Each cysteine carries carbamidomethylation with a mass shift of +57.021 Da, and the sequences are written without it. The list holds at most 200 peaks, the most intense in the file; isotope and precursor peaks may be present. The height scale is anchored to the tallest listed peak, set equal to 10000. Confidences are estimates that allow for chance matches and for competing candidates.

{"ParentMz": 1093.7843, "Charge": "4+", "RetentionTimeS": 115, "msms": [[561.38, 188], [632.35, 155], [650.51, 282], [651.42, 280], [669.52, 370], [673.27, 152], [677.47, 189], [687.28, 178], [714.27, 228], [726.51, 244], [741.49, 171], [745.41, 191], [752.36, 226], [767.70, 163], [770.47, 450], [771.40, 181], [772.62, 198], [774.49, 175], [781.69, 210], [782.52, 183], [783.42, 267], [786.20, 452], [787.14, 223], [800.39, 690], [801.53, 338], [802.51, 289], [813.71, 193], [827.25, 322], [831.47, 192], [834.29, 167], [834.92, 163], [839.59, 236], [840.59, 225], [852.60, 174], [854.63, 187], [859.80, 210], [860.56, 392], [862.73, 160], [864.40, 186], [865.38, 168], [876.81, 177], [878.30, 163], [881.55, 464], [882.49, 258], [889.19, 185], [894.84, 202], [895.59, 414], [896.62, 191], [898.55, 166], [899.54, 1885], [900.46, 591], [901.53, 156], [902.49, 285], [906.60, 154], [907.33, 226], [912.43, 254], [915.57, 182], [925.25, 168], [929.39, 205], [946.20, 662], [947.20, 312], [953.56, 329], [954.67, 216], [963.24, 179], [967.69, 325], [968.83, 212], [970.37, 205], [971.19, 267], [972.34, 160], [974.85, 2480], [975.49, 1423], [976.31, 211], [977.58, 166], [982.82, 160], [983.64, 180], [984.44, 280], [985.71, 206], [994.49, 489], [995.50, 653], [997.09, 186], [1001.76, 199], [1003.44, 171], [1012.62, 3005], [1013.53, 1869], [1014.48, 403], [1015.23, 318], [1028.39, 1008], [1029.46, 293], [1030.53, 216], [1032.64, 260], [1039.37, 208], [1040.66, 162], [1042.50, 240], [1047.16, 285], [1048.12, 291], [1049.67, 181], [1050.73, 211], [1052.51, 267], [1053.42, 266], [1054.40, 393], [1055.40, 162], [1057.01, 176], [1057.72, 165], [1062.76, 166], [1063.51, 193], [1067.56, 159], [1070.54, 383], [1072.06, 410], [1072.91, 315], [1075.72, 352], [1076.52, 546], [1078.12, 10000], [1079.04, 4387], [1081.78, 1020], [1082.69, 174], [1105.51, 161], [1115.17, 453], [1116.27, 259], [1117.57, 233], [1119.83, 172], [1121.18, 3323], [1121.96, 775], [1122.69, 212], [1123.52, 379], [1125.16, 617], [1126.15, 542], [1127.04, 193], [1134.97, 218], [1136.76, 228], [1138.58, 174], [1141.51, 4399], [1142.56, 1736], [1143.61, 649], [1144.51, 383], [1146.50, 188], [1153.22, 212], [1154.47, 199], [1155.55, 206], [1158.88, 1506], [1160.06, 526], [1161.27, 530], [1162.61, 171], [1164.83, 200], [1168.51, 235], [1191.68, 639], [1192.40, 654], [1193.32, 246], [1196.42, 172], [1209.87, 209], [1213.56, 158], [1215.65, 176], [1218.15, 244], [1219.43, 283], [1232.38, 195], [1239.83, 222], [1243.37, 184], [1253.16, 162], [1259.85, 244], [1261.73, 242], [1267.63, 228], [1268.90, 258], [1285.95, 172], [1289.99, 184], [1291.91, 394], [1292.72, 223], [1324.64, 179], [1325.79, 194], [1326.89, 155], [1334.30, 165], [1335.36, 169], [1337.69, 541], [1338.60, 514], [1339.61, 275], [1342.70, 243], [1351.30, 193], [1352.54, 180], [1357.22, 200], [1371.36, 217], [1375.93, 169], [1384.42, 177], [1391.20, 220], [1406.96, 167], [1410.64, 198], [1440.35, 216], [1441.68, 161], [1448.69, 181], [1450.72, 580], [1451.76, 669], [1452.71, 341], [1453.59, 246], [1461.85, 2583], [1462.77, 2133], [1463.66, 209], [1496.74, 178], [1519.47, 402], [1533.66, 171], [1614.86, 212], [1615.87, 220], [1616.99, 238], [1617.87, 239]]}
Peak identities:
| m/z | ion |
|---|---|
| 1078.12 | y30^3 |
| 1141.51 | b10 |
| 1121.18 | y31^3 |
| 1012.62 | b9 |
| 1461.85 | y27^2 |
| 974.85 | y27^3 |
| 899.54 | b8 |
| 1013.53 | b9+i |
| 1142.56 | b10+i |
| 1158.88 | y32^3 |
| 1081.78 | y20^2 |
| 800.39 | b7 |
| 900.46 | b8+i |
| 1337.69 | b12 |
| 1338.60 | b12+i |
| 801.53 | b7+i |
Candidates, best first:
  ELELSDIVIEPVLPNEFDASGDVTAFM[+15.9949]AHLPQLDDAFAAR - 0.90
Precursor mass error: -4.0 ppm; Explained intensity: 40%; Observed mass: 4371.108 Da; Residues whose order the peaks leave open: E1-I7, P11-V12, P14-S20, G21-R40

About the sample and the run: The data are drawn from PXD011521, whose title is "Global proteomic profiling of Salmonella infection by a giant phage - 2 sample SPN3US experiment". Proteolysis was carried out with trypsin. Measured on LTQ Orbitrap Velos. Fragments were measured at unit resolution, so match them within 0.5 m/z.